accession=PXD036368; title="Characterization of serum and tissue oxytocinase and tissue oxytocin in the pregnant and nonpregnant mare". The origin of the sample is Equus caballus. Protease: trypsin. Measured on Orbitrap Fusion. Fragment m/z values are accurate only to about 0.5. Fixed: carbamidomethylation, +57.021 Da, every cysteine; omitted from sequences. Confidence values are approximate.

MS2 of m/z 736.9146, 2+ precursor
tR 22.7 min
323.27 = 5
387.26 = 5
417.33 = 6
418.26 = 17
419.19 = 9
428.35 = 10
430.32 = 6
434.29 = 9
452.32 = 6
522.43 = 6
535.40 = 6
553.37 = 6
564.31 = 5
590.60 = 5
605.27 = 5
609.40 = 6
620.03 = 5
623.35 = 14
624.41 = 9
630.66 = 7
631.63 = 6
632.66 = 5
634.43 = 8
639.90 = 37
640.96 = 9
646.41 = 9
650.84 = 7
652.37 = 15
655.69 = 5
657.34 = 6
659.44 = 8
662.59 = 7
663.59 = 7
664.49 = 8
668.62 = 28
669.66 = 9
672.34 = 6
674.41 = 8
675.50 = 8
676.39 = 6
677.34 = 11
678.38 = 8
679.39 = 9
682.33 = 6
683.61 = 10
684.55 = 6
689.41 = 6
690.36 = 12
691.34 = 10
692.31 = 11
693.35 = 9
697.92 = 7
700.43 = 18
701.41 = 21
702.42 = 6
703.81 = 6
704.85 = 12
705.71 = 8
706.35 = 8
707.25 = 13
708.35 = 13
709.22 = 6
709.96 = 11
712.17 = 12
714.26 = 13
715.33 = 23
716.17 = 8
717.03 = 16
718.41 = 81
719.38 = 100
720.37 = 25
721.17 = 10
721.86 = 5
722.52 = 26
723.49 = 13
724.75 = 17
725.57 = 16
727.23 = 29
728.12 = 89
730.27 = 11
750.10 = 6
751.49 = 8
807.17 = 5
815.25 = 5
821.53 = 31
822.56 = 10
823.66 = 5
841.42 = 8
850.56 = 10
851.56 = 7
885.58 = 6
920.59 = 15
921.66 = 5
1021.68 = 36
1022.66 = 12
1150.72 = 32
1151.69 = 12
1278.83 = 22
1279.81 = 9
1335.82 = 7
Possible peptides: {"HGKETVVVTLFSR": "very high, 99%"}
Elemental formula: C66H109N19O19 | Mass error: -0.0 ppm | Backbone bonds with an ion: 9 of 12 | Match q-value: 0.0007 | Neutral mass: 1471.815 Da
Labelled peaks:
522.43,y4
623.35,y5
722.52,y6
821.53,y7
920.59,y8
1021.68,y9
1150.72,y10
1278.83,y11
639.90,y11^2+
1335.82,y12
668.62,y12^2+
323.27,b3
452.32,b4
553.37,b5
652.37,b6
751.49,b7
850.56,b8
434.29,b4-H2O
535.40,b5-H2O
634.43,b6-H2O
728.12,precursor-H2O^2+
723.49,y6 isotope
822.56,y7 isotope
851.56,b8 isotope
921.66,y8 isotope
1022.66,y9 isotope
1151.69,y10 isotope
1279.81,y11 isotope